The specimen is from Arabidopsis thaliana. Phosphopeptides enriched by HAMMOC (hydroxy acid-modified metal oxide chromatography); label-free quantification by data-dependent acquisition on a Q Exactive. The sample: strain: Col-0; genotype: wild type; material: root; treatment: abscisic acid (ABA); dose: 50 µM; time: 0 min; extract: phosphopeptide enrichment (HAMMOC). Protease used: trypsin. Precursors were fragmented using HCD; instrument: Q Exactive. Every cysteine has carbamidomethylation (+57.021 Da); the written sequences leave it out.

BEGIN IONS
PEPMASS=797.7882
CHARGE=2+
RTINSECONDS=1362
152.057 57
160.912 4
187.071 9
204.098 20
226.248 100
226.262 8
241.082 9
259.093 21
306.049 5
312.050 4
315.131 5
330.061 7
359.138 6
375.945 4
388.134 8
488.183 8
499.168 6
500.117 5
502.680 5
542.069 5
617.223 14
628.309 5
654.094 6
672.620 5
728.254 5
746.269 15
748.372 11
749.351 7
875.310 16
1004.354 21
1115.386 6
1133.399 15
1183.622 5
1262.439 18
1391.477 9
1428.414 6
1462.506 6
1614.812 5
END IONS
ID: PNM[Oxidation]EEEEEEEEAN (very strong, 99%)
Modifications: oxidation on M3; Formula: C61H91N15O33S; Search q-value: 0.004
Peak annotations: 187.07 (y2-17), 204.10 (y2), 315.13 (y3-18), 359.14 (b3), 388.13 (internal EEE), 488.18 (b4), 617.22 (b5), 728.25 (b6-18), 746.27 (b6), 875.31 (b7), 1004.35 (b8), 1115.39 (b9-18), 1133.40 (b9), 1262.44 (b10), 1391.48 (b11), 1462.51 (b12)